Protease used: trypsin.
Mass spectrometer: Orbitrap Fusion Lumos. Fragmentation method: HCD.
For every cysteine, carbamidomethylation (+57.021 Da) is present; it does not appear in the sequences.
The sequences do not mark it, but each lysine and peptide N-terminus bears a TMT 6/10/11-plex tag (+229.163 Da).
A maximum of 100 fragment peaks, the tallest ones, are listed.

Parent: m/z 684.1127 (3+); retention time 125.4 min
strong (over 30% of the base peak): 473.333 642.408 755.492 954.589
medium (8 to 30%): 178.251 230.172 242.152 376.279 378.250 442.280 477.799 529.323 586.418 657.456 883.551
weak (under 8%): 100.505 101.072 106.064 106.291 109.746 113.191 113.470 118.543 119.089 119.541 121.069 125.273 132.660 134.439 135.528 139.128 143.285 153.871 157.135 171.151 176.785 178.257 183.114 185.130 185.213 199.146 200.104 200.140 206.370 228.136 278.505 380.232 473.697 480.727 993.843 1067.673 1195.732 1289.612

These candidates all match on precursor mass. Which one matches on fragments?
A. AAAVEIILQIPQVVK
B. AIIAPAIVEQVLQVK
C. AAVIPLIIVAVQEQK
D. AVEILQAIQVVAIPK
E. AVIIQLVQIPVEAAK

Final answer: D, AVEILQAIQVVAIPK. Matched b and y ions per candidate: 1 for A, 1 for B, 1 for C, 11 for D and 1 for E.

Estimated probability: 99%
Fragment annotation: 101.072 [imm(Q)]; 157.135 [int AI-CO]; 171.151 [int VV-CO]; 185.130 [int AI]; 199.146 [int VV]; 200.104 [int QA]; 200.140 [int QV-CO]; 228.136 [int QV]; 230.172 [tag ion]; 242.152 [int LQ]; 376.279 [y(1)]; 473.333 [y(2)]; 529.323 [b(3)]; 586.418 [y(3)]; 642.408 [b(4)]; 657.456 [y(4)]; 755.492 [b(5)]; 883.551 [b(6)]; 954.589 [b(7)]; 1067.673 [b(8)]; 1195.732 [b(9)]